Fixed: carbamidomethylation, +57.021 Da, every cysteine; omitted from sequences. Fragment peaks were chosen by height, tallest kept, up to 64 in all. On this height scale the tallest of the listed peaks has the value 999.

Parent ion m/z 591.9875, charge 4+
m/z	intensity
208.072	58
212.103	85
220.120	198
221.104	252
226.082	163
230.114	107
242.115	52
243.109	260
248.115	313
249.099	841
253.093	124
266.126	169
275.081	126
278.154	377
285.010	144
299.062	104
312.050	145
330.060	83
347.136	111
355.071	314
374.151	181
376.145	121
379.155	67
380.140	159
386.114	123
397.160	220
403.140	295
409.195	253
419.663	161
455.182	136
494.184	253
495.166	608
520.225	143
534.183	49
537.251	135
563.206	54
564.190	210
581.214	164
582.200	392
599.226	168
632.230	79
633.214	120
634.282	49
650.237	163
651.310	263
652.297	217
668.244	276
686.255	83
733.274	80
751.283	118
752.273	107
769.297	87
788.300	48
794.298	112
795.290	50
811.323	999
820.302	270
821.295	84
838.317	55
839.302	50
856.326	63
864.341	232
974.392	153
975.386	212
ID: QHMDSSTSAASSSNYCNQMMK
Est. probability: 0.90
PTMs: only the fixed ones
Intensity explained: 59%
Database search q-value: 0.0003
Protein: Ribonuclease pancreatic (RNASE1, P61823)
Protein positions: 37-57
Organism: Bos taurus
Observed mass: 2363.921 Da
Residues the ladder does not order: Q1-H2, M3-S5, T7-N14, C16-N17, M20-K21
Peaks accounted for: 212.103 -> SAA-H2O internal, 230.114 -> SAA internal, 243.109 -> NQ internal, 248.115 -> b2-H2O, 249.099 -> b2-NH3, 266.126 -> b2, 275.081 -> CN internal, 278.154 -> y2, 374.151 -> NQM internal, 376.145 -> SSSN internal, 379.155 -> b3-H2O, 380.140 -> b3-NH3, 403.140 -> CNQ internal, 409.195 -> y3, 494.184 -> b4-H2O, 495.166 -> b4-NH3, 520.225 -> y4-NH3, 534.183 -> CNQM internal, 537.251 -> y4, 581.214 -> b5-H2O, 582.200 -> b5-NH3, 599.226 -> b5, 668.244 -> b6-H2O, 686.255 -> b6, 769.297 -> b7-H2O, 794.298 -> y6-NH3, 811.323 -> y6, 856.326 -> b8-H2O, 974.392 -> y7

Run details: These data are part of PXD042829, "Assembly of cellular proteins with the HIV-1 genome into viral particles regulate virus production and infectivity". Organism of origin: Homo sapiens. Sample details: strain: SupT1; material: virion RNA interactome capture eluate (oligo(dT) capture of purified viral particles). The digesting enzyme was trypsin. For these measurements the instrument was Q Exactive. Fragment peaks have been charge-reduced to 1+ wherever their charge could be determined.